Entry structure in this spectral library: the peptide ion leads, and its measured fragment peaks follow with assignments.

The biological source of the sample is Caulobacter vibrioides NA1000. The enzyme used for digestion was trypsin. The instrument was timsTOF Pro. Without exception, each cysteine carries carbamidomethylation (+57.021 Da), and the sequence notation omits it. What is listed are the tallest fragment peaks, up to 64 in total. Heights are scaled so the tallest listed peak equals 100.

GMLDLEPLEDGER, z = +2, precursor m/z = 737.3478
815.390 / 100 = y7
944.432 / 29 = y8
659.307 / 29 = b6
1172.537 / 19 = y10
417.180 / 18 = b4
1057.509 / 14 = y9
530.260 / 11 = b5
1285.631 / 8 = y11
546.223 / 8
476.208 / 8 = y4
718.330 / 7 = y6
945.420 / 7
631.314 / 7 = a6
502.264 / 6 = a5
1475.694 / 6
583.308 / 6
528.211 / 5
415.184 / 5 = int(LEDG)
631.306 / 4
454.262 / 4
471.249 / 4
641.288 / 3 = b6-H2O
531.274 / 3
606.249 / 3
380.222 / 3
565.276 / 3
1156.529 / 3
614.265 / 3
360.150 / 3
641.313 / 3
568.294 / 2
643.834 / 2
302.135 / 2
472.715 / 2 = y8^2+
342.203 / 2 = int(LDL)
361.183 / 2 = y3
302.152 / 2 = b3
605.253 / 2 = y5
484.246 / 2
399.222 / 2
644.286 / 2
453.230 / 2
229.101 / 2
296.200 / 2
386.188 / 2
817.307 / 2
499.259 / 2
516.194 / 2
840.591 / 2
1285.619 / 2
518.222 / 2
701.981 / 2
944.387 / 2
279.098 / 2
445.162 / 2
878.442 / 2
926.401 / 2
229.120 / 2
538.310 / 2
845.460 / 2
355.202 / 2
614.289 / 2
386.176 / 2
468.279 / 2
Posterior probability: 0.99

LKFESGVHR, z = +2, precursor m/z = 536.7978
1072.590 / 100 = p
831.409 / 98
959.506 / 49 = y8
684.340 / 38 = y6
555.299 / 28 = y5
942.477 / 11 = y8-NH3
1054.566 / 10
468.267 / 10 = y4
1074.542 / 9
389.255 / 7 = b3
242.187 / 6 = b2
831.412 / 6 = y7
959.513 / 5
833.422 / 4
666.335 / 4 = y6-H2O
527.793 / 3 = p-H2O^2+
761.417 / 3 = b7
815.376 / 3
485.250 / 3
312.180 / 3 = y2
249.120 / 3
898.473 / 3 = b8
813.406 / 2 = y7-H2O
296.156 / 2
814.382 / 2 = y7-NH3
371.235 / 2
605.325 / 2 = b5
518.248 / 2
520.238 / 2
519.284 / 2
501.277 / 2 = b4-NH3
304.162 / 2
775.400 / 2
277.107 / 1
444.744 / 1
646.353 / 1
519.300 / 1
684.309 / 1
675.302 / 1
240.136 / 1
796.402 / 1
387.200 / 1 = int(KFE-H2O)
405.211 / 1 = int(KFE)
831.379 / 1
277.117 / 1
480.238 / 1
295.150 / 1 = y2-NH3
758.400 / 1
242.169 / 1
465.245 / 1
673.318 / 1
244.197 / 1
629.292 / 1
371.247 / 1 = b3-H2O
258.166 / 1
451.243 / 1 = y4-NH3
625.336 / 1
648.338 / 1
666.354 / 1
771.395 / 1
199.072 / 1
306.142 / 1
833.365 / 1
Posterior probability: 0.99

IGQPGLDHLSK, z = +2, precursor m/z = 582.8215
866.472 / 100 = y8
1164.638 / 59 = p
769.420 / 18 = y7
574.304 / 17 = p-NH3^2+
299.170 / 16 = b3
584.741 / 15
271.175 / 15 = a3
977.519 / 14
484.285 / 13 = y4
562.723 / 12
489.258 / 11 = y9-NH3^2+
720.361 / 11
599.317 / 7 = y5
574.824 / 7
526.279 / 7 = y10^2+
633.329 / 7
848.458 / 6 = y8-H2O
693.372 / 6
576.227 / 6
371.626 / 6
692.371 / 6
492.264 / 5
605.342 / 5
347.191 / 5
424.735 / 5 = y8-H2O^2+
1035.532 / 5
578.769 / 5
575.725 / 5
376.210 / 4 = y7-H2O^2+
596.313 / 4
443.261 / 4
518.772 / 4
1018.560 / 4
802.447 / 4
573.812 / 4 = p-H2O^2+
892.485 / 4
509.266 / 4
382.214 / 4
417.191 / 4
561.231 / 3
744.356 / 3
978.492 / 3
1054.577 / 3
488.754 / 3
694.787 / 3
443.143 / 3
544.248 / 3
547.723 / 3
435.245 / 3
469.230 / 3
678.287 / 3
692.335 / 3
520.252 / 3 = int(PGLDH)
817.417 / 3
216.131 / 3 = y2-H2O
669.285 / 3
789.380 / 3
518.174 / 3
575.110 / 3
661.305 / 3
676.342 / 3
1052.547 / 3
455.289 / 3
346.100 / 3
Posterior probability: 0.99

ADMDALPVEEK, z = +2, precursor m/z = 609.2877
601.319 / 100 = y5
900.465 / 52 = y8
714.403 / 42 = y6
785.440 / 30 = y7
504.175 / 17 = b5
433.139 / 13 = b4
405.198 / 11 = y3
1031.510 / 11 = y9
617.264 / 10 = b6
318.113 / 9 = b3
455.215 / 9 = int(PVEE)
1200.569 / 8
362.102 / 8 = int(DMD)
373.135 / 7
589.269 / 7 = a6
326.170 / 5 = int(PVE)
583.304 / 5 = y5-H2O
247.071 / 5
1147.549 / 5
415.131 / 5 = b4-H2O
546.227 / 5
387.188 / 5 = y3-H2O
506.181 / 5
604.324 / 5
699.401 / 4
517.265 / 4
571.251 / 3
786.402 / 3
415.112 / 3
553.241 / 3
742.225 / 3
516.256 / 3 = y9^2+
476.174 / 3
601.249 / 3
213.084 / 3
507.250 / 3 = y9-H2O^2+
486.160 / 3 = b5-H2O
557.287 / 3
397.175 / 3
440.218 / 3
505.267 / 3
241.096 / 3
486.225 / 2
578.787 / 2
591.265 / 2
888.426 / 2
546.213 / 2
855.351 / 2
376.154 / 2
504.271 / 2 = y4
415.151 / 2
714.375 / 2
416.127 / 2
431.200 / 2
1016.544 / 2
487.713 / 2
364.097 / 2
442.267 / 2
512.252 / 2
541.242 / 2
500.217 / 2
457.755 / 2
433.222 / 2
504.739 / 2
Posterior probability: 0.99

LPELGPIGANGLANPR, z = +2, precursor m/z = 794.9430
1588.872 / 100
510.289 / 11 = b5
738.403 / 10 = y15^2+
425.275 / 7
805.362 / 7
1038.563 / 6
283.227 / 6
486.714 / 5
675.836 / 5
353.250 / 5
871.449 / 5
553.288 / 5
326.243 / 5
341.192 / 5
629.365 / 4
340.189 / 4 = b3
453.260 / 4
454.275 / 4
864.452 / 4
869.436 / 4
1137.680 / 3
591.292 / 3
721.429 / 3
473.285 / 3
692.440 / 3
387.222 / 3
777.460 / 3 = b8
869.469 / 3 = y9
965.519 / 3 = y10-NH3
599.316 / 3
1095.621 / 3
627.365 / 2 = y6
741.401 / 2 = y7
1079.663 / 2
982.549 / 2 = y10
285.266 / 1
1125.620 / 1
1079.600 / 1 = y11
Posterior probability: 0.99